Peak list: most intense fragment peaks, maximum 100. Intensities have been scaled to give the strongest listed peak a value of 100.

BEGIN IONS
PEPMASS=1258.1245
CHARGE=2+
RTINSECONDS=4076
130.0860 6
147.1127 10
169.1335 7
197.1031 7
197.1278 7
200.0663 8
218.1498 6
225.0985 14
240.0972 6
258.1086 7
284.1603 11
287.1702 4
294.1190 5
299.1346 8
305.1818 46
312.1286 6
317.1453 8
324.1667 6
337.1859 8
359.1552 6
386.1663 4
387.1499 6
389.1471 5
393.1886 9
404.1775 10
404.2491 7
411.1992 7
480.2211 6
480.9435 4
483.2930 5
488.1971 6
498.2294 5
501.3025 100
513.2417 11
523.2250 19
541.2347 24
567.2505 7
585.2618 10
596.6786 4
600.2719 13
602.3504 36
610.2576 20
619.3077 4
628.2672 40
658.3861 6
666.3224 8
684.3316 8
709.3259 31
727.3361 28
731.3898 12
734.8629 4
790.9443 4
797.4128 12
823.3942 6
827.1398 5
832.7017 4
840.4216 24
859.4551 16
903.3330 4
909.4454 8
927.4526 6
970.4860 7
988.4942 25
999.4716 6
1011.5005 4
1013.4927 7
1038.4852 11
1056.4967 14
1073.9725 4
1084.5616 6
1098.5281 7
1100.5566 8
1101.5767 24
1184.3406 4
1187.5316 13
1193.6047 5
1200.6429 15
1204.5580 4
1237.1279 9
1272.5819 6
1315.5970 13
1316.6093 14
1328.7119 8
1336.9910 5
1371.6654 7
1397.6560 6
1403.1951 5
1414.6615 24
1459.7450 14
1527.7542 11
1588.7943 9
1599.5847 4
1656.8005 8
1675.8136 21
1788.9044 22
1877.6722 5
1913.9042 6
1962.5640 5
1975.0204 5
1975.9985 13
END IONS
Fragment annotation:
* 147.1127 = y1
* 218.1498 = y2
* 305.1818 = y3
* 404.2491 = y4
* 501.3025 = y5
* 602.3504 = y6
* 731.3898 = y7
* 859.4551 = y8
* 988.4942 = y9
* 1101.5767 = y10
* 1200.6429 = y11
* 1328.7119 = y12
* 1459.7450 = y13
* 1588.7943 = y14
* 1675.8136 = y15
* 1788.9044 = y16
* 1975.0204 = y18
* 317.1453 = b3
* 404.1775 = b4
* 541.2347 = b5
* 628.2672 = b6
* 727.3361 = b7
* 840.4216 = b8
* 927.4526 = b9
* 1056.4967 = b10
* 1187.5316 = b11
* 1315.5970 = b12
* 1414.6615 = b13
* 1527.7542 = b14
* 1656.8005 = b15
* 1913.9042 = b17
* 130.0860 = y1-NH3
* 287.1702 = y3-H2O
* 483.2930 = y5-H2O
* 970.4860 = y9-H2O
* 1084.5616 = y10-NH3
* 200.0663 = b2-H2O
* 299.1346 = b3-H2O
* 386.1663 = b4-H2O
* 523.2250 = b5-H2O
* 610.2576 = b6-H2O
* 709.3259 = b7-H2O
* 909.4454 = b9-H2O
* 1038.4852 = b10-H2O
* 585.2618 = b11-H2O 2+
* 513.2417 = a5
* 600.2719 = a6
* 169.1335 = internal-PV-CO
* 197.1031 = internal-SH-CO
* 197.1278 = internal-PV
* 225.0985 = internal-SH
* 240.0972 = internal-EQ-H2O
* 258.1086 = internal-EQ
* 284.1603 = internal-PVS
* 294.1190 = internal-SHS-H2O
* 312.1286 = internal-SHS
* 324.1667 = internal-VSH
* 359.1552 = internal-QET
* 387.1499 = internal-EQE
* 389.1471 = internal-EMQ
* 411.1992 = internal-SVSH
* 488.1971 = internal-EQET
* 1316.6093 = b12 13C
Top hit: [Carbamyl]-SSVSHSVLSEMQVIEQETPVSAK (99%)
PTMs: carbamylation on the N-terminus
Calculated monoisotopic mass: 2514.2272 Da
Precursor mass error: +2.9 ppm
Bond coverage: 20 of 22
Protein match: ADP-ribosylation factor GTPase-activating protein 2 (ARFGAP2, Q8N6H7)
Residues: 314-336
Organism: Homo sapiens
Order not shown by the fragments: S1-V3

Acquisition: The sample analysed here came from Homo sapiens. Experimental condition: clinical group: histologically normal; time: adult; material: CD4+ T cells; extract: basic reversed-phase peptide fractionation; method: basic reversed-phase fractionation, LTQ Orbitrap Elite; fraction: 05. The proteins were cleaved with trypsin. Frag. method: HCD.